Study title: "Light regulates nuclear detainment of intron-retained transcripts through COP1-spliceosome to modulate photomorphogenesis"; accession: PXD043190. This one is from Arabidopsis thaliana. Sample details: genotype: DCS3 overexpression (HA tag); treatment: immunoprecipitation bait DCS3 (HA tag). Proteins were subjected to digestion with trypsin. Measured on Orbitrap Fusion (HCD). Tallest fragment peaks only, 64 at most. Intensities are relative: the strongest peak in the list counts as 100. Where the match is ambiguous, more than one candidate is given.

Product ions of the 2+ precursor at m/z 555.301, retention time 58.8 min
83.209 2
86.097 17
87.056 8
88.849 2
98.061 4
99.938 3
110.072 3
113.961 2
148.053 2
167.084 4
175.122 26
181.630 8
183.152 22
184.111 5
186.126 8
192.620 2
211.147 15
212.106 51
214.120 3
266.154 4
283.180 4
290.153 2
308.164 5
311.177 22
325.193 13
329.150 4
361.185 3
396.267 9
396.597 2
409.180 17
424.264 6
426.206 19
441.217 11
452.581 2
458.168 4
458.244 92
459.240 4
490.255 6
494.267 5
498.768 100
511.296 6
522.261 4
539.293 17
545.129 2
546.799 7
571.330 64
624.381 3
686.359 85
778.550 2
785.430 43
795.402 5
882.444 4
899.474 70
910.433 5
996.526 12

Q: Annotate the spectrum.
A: 175.122: y1 +R, 290.153: y2 +D, 458.244: y4 +PA, 571.330: y5 +I, 686.359: y6 +D, 785.430: y7 +V, 899.474: y8 +N, 996.526: y9 +P, 498.768: y9(2+), 211.147: b2 +LP, 325.193: b3 +N, 424.264: b4 +V, 539.293: b5 +D, 441.217: y4-NH3, 882.444: y8-NH3, 490.255: y9-NH3(2+), 308.164: b3-NH3, 522.261: b5-NH3, 183.152: a2, 396.267: a4, 511.296: a5, 546.799: precursor-NH3(2+), 184.111: internal PN-CO, 186.126: internal NV-CO, 212.106: internal PN, 214.120: internal NV, 311.177: internal PNV, 329.150: internal NVD, 426.206: internal PNVD, 86.097: Imm-L/I, 87.056: Imm-N

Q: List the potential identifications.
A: LPNVDIPADR
Estimated confidence: firm

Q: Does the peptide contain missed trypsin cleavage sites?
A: There are none.